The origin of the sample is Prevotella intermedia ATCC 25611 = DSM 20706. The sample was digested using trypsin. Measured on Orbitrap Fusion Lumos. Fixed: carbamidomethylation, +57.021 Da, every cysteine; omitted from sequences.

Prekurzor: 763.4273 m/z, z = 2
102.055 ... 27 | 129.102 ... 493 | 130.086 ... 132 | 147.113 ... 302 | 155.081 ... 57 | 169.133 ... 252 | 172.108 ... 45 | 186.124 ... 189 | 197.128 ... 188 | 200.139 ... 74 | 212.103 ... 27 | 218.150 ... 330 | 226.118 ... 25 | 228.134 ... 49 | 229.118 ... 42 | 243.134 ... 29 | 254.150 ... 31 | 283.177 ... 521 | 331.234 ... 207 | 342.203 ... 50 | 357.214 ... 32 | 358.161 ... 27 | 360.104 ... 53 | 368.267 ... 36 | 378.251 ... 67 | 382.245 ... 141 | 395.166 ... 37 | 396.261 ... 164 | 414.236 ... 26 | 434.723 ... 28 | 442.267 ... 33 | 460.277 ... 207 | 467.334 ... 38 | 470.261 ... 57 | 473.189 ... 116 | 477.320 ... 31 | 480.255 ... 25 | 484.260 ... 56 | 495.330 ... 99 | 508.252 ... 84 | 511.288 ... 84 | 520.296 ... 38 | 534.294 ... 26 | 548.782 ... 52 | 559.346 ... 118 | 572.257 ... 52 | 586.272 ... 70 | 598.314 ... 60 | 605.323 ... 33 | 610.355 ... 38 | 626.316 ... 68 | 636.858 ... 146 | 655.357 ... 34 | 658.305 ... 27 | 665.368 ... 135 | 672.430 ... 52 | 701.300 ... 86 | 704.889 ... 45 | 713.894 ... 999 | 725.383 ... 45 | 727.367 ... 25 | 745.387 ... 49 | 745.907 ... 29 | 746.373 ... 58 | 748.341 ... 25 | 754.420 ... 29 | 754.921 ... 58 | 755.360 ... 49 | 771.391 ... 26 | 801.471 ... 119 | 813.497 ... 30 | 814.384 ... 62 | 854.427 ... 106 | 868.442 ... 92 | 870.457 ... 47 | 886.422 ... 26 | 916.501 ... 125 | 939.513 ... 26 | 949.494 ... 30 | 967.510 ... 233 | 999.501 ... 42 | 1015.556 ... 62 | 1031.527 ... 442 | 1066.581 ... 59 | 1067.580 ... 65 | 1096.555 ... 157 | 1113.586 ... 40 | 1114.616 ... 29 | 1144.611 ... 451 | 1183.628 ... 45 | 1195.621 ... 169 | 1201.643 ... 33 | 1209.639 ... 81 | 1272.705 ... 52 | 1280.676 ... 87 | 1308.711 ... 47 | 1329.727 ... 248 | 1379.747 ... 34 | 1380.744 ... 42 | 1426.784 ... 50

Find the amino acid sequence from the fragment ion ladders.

Precursor neutral mass is 1524.840 Da (m/z 763.4273, charge state 2+).

y fragments, read from the C-terminus, starting with one water and one proton (19.018):
y1 147.113: +128.095 = K
y2 218.150: +71.037 = A
y3 331.234: +113.084 = L/I
y4 460.277: +129.043 = E
y5 559.346: +99.069 = V
y6 672.430: +113.084 = L/I
y7 801.471: +129.041 = E
y8 916.501: +115.030 = D
y9 1031.527: +115.026 = D
y10 1144.611: +113.084 = L/I
y11 1272.705: +128.094 = K
y12 1329.727: +57.022 = G
y13 1426.784: +97.057 = P
Interval from the last y ion to the full peptide (MH+): 99.06 = V

b series read N-terminus first; origin at a proton (1.007):
b2 197.128: +196.121 = perhaps P + V (order unknown)
b3 254.150: +57.022 = G
b4 382.245: +128.095 = K
b5 495.330: +113.085 = L/I
b6 610.355: +115.025 = D
b7 725.383: +115.028 = D
b8 854.427: +129.044 = E
b9 967.510: +113.083 = L/I
b10 1066.581: +99.071 = V
b11 1195.621: +129.040 = E
b12 1308.711: +113.090 = L/I
b13 1379.747: +71.036 = A
Last b -> MH+ - H2O (whole peptide): 128.09 = K

VPGKIDDEIVELAK is the matched peptide, and its calculated mass is 1524.840 Da. The ladders do not distinguish L from I.

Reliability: 99%
Annotated peaks: 713.894 -> y13^2+ | 283.177 -> int PGK | 129.102 -> y1-H2O | 1144.611 -> y10 | 1031.527 -> y9 | 218.150 -> y2 | 147.113 -> y1 | 169.133 -> a2 | 1329.727 -> y12 | 967.510 -> b9 | 460.277 -> y4 | 331.234 -> y3 | 186.124 -> int GK | 197.128 -> b2 | 1195.621 -> b11 | 396.261 -> int PGKI | 636.858 -> y11^2+ | 382.245 -> b4 | 665.368 -> y12^2+ | 130.086 -> y1-NH3 | 916.501 -> y8 | 801.471 -> y7 | 559.346 -> y5 | 473.189 -> int IDDE | 854.427 -> b8 | 495.330 -> b5 | 511.288 -> int PGKID | 200.139 -> y2-H2O | 626.316 -> int PGKIDD | 1067.580 -> b10 M+1 | 598.314 -> b11^2+ | 1066.581 -> b10 | 754.921 -> precursor-NH3^2+ | 155.081 -> int PG | 484.260 -> b9^2+ | 360.104 -> int DDE | 1272.705 -> y11 | 672.430 -> y6 | 1426.784 -> y13 | 342.203 -> int EIV | 1308.711 -> b12 | 725.383 -> b7 | 704.889 -> y13-H2O^2+ | 1380.744 -> b13 M+1 | 229.118 -> int ID | 467.334 -> a5 | 610.355 -> b6 | 1379.747 -> b13 | 442.267 -> y4-H2O | 357.214 -> int KID | 477.320 -> b5-H2O | 254.150 -> b3 | 949.494 -> b9-H2O | 754.420 -> precursor-H2O^2+ | 243.134 -> int EI | 358.161 -> int DEI | 102.055 -> imm(E) | 414.236 -> int GKID | 939.513 -> a9